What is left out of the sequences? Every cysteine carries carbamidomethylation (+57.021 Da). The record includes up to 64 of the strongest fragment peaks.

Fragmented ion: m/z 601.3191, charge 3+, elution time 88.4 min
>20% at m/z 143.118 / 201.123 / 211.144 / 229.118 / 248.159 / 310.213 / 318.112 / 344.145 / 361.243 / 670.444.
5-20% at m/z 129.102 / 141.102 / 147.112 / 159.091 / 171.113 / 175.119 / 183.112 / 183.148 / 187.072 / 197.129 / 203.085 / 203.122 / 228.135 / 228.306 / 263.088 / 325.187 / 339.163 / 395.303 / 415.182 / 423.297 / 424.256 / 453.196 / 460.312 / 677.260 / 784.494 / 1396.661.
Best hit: DLDAMMVEINPLVITK (0.99)
Elemental formula: C79H136N18O25S2
Calculated mass: 1800.9365 Da
Precursor error: -0.6 ppm
Matched intensity: 82%
Cleavages seen: 10 of 15
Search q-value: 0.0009
Neutral mass: 1800.935 Da
Order not fixed by the main ion series: D1-L2, V7-I9, P11-L12
Fragment ions:
m/z 147.11: y1
m/z 248.16: y2
m/z 361.24: y3
m/z 460.31: y4
m/z 670.44: y6
m/z 784.49: y7
m/z 229.12: b2
m/z 344.15: b3
m/z 415.18: b4
m/z 677.26: b6
m/z 129.10: y1-H2O
m/z 201.12: a2
m/z 183.15: PL-CO internal
m/z 187.07: DA internal
m/z 203.09: AM internal
m/z 211.14: PL internal
m/z 228.14: IN internal
m/z 263.09: MM internal
m/z 310.21: PLV internal
m/z 318.11: DAM internal
m/z 325.19: INP internal
m/z 423.30: PLVI internal
m/z 424.26: NPLV internal

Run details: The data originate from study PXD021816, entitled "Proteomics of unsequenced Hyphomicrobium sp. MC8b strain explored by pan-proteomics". Sampled organism(s): Hyphomicrobium sp. MC8b. Differential label-free shotgun proteomics of the unsequenced dichloromethane-degrading bacterium Hyphomicrobium sp. MC8b grown with dichloromethane or methanol as sole carbon source (five biological replicates each in the study), searched against a pan-proteome database of 13 Hyphomicrobium genomes. The aim was to identify proteins needed for dichloromethane degradation, notably the DcmA dehalogenase. Experimental condition: strain: MC8b; material: cells; medium: mineral minimal medium; time: exponential phase; genome: PRJEB40967. Proteolytic enzyme: trypsin. The mass spectrometer was Q Exactive HF.